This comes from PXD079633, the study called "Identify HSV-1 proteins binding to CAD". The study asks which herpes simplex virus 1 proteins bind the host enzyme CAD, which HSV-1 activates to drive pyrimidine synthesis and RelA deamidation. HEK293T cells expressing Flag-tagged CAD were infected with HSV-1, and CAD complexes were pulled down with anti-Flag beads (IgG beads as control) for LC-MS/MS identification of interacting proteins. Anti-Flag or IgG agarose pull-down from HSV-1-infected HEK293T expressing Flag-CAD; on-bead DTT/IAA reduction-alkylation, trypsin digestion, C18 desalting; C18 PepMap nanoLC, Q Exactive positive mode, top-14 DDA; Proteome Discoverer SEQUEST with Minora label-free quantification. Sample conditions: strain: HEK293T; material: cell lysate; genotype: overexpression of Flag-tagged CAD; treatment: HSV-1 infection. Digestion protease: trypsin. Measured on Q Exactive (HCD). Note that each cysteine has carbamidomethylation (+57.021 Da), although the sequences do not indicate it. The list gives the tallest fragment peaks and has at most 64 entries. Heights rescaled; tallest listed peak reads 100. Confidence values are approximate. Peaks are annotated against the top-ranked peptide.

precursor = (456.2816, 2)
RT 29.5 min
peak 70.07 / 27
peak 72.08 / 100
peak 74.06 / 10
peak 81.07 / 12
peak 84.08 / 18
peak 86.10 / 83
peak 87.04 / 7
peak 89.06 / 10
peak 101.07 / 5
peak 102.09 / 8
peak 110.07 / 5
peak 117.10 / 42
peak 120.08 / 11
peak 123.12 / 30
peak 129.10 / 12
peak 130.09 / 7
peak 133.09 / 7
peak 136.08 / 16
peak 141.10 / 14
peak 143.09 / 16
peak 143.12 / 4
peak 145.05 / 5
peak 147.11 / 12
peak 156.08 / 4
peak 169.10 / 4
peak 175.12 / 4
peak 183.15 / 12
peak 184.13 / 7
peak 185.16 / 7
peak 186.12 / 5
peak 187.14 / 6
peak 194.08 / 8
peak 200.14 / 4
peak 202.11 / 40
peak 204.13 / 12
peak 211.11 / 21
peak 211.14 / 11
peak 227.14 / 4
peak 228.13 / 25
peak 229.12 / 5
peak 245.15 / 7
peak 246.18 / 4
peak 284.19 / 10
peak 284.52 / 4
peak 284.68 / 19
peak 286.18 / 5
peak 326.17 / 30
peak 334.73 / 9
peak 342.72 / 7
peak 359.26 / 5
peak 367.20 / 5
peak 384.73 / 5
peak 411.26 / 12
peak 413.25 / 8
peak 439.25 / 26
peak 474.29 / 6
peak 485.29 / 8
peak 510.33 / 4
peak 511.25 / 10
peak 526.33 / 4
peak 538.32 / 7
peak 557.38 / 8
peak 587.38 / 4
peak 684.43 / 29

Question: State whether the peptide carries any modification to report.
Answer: No modifications to list.

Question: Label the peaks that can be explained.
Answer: imm(P) at 70.07; imm(V) at 72.08; imm(K-NH3) at 84.08; imm(L/I) at 86.10; imm(Q) at 101.07; y1-H2O+ at 129.10; y1-NH3+ at 130.09; y1+ at 147.11; a2+ at 200.14; b2-NH3+ at 211.11; b2+ at 228.13; y2+ at 246.18; internal-PLD at 326.17; y6++ at 342.72; y3+ at 359.26; internal-PLDL at 439.25; y4+ at 474.29; internal-PLDLV at 538.32; y5+ at 587.38; y6+ at 684.43

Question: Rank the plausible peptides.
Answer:
1. VQPLDLVK (confident)

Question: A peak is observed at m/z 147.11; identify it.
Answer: m/z 147.11 = y1+; the last residue (K), charge 1+.

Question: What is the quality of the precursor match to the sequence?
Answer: The theoretical value, m/z 456.2817, yields a relative error of -0.1 ppm.

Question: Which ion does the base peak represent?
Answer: What appears at m/z 72.08 is imm(V), namely the immonium ion of valine.

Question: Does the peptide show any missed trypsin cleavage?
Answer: Count: 0.